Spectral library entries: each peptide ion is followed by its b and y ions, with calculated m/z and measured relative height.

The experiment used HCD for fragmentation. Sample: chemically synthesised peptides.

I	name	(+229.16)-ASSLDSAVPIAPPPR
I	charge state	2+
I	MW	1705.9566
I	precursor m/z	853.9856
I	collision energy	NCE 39
175.119|12% = y(1);
272.172|12% = y(2);
301.207|44% = b(1);
369.224|17% = y(3);
388.239|27% = b(2);
466.277|100% = y(4);
475.271|32% = b(3);
537.314|22% = y(5);
588.355|15% = b(4);
650.398|2% = y(6);
703.382|70% = b(5);
747.451|60% = y(7);
790.414|34% = b(6);
846.520|11% = y(8);
861.452|79% = b(7);
917.557|11% = y(9);
960.520|85% = b(8);
1004.589|70% = y(10);
1057.573|5% = b(9);
1119.616|16% = y(11);
1170.657|10% = b(10);
1232.700|8% = y(12);
1241.694|11% = b(11);
1319.732|11% = y(13);
1406.764|20% = y(14);
1532.852|4% = b(14)

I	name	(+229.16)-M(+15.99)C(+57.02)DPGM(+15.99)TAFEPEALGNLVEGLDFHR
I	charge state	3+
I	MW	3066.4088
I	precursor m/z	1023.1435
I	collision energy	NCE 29
175.119|17% = y(1);
312.178|8% = y(2);
377.206|2% = b(1);
459.246|33% = y(3);
537.236|4% = b(2);
543.291|1% = y(9)(2+);
574.273|17% = y(4);
600.312|2% = y(10)(2+);
628.823|4% = y(11)(2+);
652.263|74% = b(3);
685.365|4% = y(12)(2+);
687.357|6% = y(5);
720.883|6% = y(13)(2+);
744.379|43% = y(6);
749.316|3% = b(4);
806.337|26% = b(5);
833.931|45% = y(15)(2+);
873.421|55% = y(7);
898.452|4% = y(16)(2+);
953.373|24% = b(6);
972.490|58% = y(8);
1054.421|14% = b(7);
1085.574|20% = y(9);
1125.458|39% = b(8);
1199.617|24% = y(10);
1256.638|100% = y(11);
1272.526|26% = b(9);
1369.722|37% = y(12);
1401.569|86% = b(10);
1440.759|20% = y(13);
1569.802|9% = y(14);
1627.664|3% = b(12);
1666.855|87% = y(15);
1698.701|3% = b(13);
1795.897|12% = y(16);
1942.966|6% = y(17)

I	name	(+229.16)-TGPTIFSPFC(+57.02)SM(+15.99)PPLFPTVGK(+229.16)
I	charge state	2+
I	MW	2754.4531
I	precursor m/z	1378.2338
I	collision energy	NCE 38
331.218|13% = b(1);
376.276|24% = y(1);
388.239|9% = b(2);
433.297|38% = y(2);
532.366|15% = y(3);
586.340|29% = b(4);
633.413|4% = y(4);
699.424|41% = b(5);
730.466|100% = y(5);
846.492|37% = b(6);
877.534|31% = y(6);
933.524|43% = b(7);
990.619|5% = y(7);
1087.671|10% = y(8);
1177.646|10% = b(9);
1184.724|40% = y(9);
1337.676|5% = b(10);
1424.708|8% = b(11);
1571.744|3% = b(12)

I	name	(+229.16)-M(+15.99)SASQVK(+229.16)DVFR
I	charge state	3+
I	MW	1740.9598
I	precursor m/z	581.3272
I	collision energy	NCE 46
175.119|100% = y(1);
322.187|16% = y(2);
377.206|4% = b(1);
421.256|100% = y(3);
447.274|3% = y(5)(2+);
464.238|6% = b(2);
496.808|2% = y(6)(2+);
535.275|4% = b(3);
536.283|14% = y(4);
560.837|7% = y(7)(2+);
604.353|6% = y(8)(2+);
622.307|2% = b(4);
639.872|29% = y(9)(2+);
661.363|3% = b(8)(2+);
683.388|22% = y(10)(2+);
710.897|2% = b(9)(2+);
750.365|2% = b(5);
893.541|5% = y(5);
992.609|4% = y(6);
1321.719|2% = b(8)

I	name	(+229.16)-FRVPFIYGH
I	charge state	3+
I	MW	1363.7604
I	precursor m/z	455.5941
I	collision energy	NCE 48
156.077|100% = y(1);
213.098|27% = y(2);
245.126|14% = y(4)(2+);
267.173|28% = b(2)(2+);
316.708|3% = b(3)(2+);
365.234|9% = b(4)(2+);
376.162|4% = y(3);
377.239|14% = b(1);
438.768|8% = b(5)(2+);
489.246|1% = y(4);
495.310|2% = b(6)(2+);
533.340|9% = b(2);
632.408|1% = b(3);
729.461|2% = b(4);
876.529|4% = b(5)

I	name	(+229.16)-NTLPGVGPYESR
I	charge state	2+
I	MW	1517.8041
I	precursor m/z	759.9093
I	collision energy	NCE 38
175.119|29% = y(1);
262.151|70% = y(2);
344.213|59% = b(1);
391.194|4% = y(3);
445.261|100% = b(2);
481.241|2% = y(9)(2+);
554.257|2% = y(4);
558.345|70% = b(3);
651.310|9% = y(5);
708.331|16% = y(6);
712.419|24% = b(5);
807.400|4% = y(7);
811.488|14% = b(6);
864.421|9% = y(8);
868.509|18% = b(7);
961.474|76% = y(9);
1074.558|11% = y(10);
1128.625|1% = b(9);
1175.605|8% = y(11);
1344.700|4% = b(11)

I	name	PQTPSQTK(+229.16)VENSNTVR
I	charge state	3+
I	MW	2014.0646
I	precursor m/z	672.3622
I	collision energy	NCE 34
175.119|5% = y(1);
226.119|50% = b(2);
327.166|28% = b(3);
576.310|1% = y(5);
638.365|4% = y(9)(2+);
688.888|8% = y(10)(2+);
690.353|5% = y(6);
752.918|5% = y(11)(2+);
796.434|9% = y(12)(2+);
819.396|5% = y(7);
844.960|100% = y(13)(2+);
895.484|55% = y(14)(2+);
918.464|3% = y(8);
959.513|7% = y(15)(2+)

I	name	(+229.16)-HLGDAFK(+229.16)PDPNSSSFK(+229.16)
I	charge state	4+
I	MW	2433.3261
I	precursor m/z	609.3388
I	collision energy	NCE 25
262.176|4% = y(2)(2+);
269.171|1% = b(3)(2+);
305.692|3% = y(3)(2+);
326.684|5% = b(4)(2+);
349.208|1% = y(4)(2+);
362.203|8% = b(5)(2+);
367.229|2% = b(1);
376.276|22% = y(1);
409.913|20% = b(7)(3+);
435.737|3% = b(6)(2+);
480.606|9% = b(9)(3+);
498.272|11% = y(7)(2+);
512.957|1% = b(10)(3+);
523.344|27% = y(2);
550.972|6% = b(11)(3+);
579.982|8% = b(12)(3+);
604.311|8% = y(9)(2+);
610.376|29% = y(3);
614.366|100% = b(7)(2+);
652.362|4% = b(4);
697.408|12% = y(4);
720.406|45% = b(9)(2+);
723.399|3% = b(5);
782.940|2% = y(10)(2+);
784.440|7% = y(5);
825.954|11% = b(11)(2+);
856.475|1% = y(11)(2+);
869.470|5% = b(12)(2+);
870.467|3% = b(6);
898.483|2% = y(6);
912.986|3% = b(13)(2+);
956.502|2% = b(14)(2+);
995.536|3% = y(7);
1207.616|2% = y(9)

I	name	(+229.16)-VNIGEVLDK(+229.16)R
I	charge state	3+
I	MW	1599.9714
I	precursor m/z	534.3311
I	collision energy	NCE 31
175.119|5% = y(1);
266.692|100% = y(2)(2+);
324.206|3% = y(3)(2+);
329.239|3% = b(1);
430.282|21% = y(5)(2+);
443.282|3% = b(2);
523.314|2% = y(7)(2+);
532.377|2% = y(2);
556.366|3% = b(3);
579.856|2% = y(8)(2+);
613.387|3% = b(4);
636.877|8% = y(9)(2+);
647.404|1% = y(3);
713.937|9% = b(9)(2+);
742.430|15% = b(5);
841.498|5% = b(6);
954.582|1% = b(7);
1069.609|25% = b(8)

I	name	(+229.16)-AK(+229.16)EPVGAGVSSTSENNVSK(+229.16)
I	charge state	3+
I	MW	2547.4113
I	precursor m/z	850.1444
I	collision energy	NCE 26
376.276|18% = y(1);
394.258|33% = b(3)(2+);
463.308|94% = y(2);
492.318|36% = b(5)(2+);
520.829|8% = b(6)(2+);
556.347|35% = b(7)(2+);
562.376|28% = y(3);
584.858|26% = b(8)(2+);
634.392|100% = b(9)(2+);
641.328|12% = y(10)(2+);
676.419|29% = y(4);
677.908|67% = b(10)(2+);
721.424|30% = b(11)(2+);
771.948|56% = b(12)(2+);
787.508|8% = b(3);
790.462|39% = y(5);
815.464|30% = b(13)(2+);
879.986|56% = b(14)(2+);
919.505|18% = y(6);
937.007|29% = b(15)(2+);
983.629|8% = b(5);
994.028|27% = b(16)(2+);
1006.537|29% = y(7);
1043.563|43% = b(17)(2+);
1087.079|6% = b(18)(2+);
1107.584|12% = y(8);
1194.616|12% = y(9);
1267.777|10% = b(9);
1281.648|27% = y(10);
1354.809|5% = b(10)

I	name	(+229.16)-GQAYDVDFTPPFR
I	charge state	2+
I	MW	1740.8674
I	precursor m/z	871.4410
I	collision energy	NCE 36
175.119|45% = y(1);
287.192|34% = b(1);
322.187|3% = y(2);
415.250|48% = b(2);
419.240|9% = y(3);
486.287|34% = b(3);
516.293|65% = y(4);
617.341|8% = y(5);
649.351|15% = b(4);
764.409|100% = y(6);
863.446|13% = b(6);
879.436|6% = y(7);
978.473|67% = b(7);
1093.531|5% = y(9);
1125.541|9% = b(8);
1226.589|7% = b(9);
1256.595|3% = y(10);
1327.632|2% = y(11)

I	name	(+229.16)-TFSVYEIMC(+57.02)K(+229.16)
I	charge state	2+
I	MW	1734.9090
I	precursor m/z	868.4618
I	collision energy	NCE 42
331.218|77% = b(1);
376.276|55% = y(1);
478.286|49% = b(2);
536.306|47% = y(2);
565.318|100% = b(3);
664.387|57% = b(4);
667.347|43% = y(3);
780.431|22% = y(4);
827.450|42% = b(5);
909.474|13% = y(5);
956.493|62% = b(6);
1069.577|14% = b(7);
1072.537|11% = y(6);
1200.617|4% = b(8)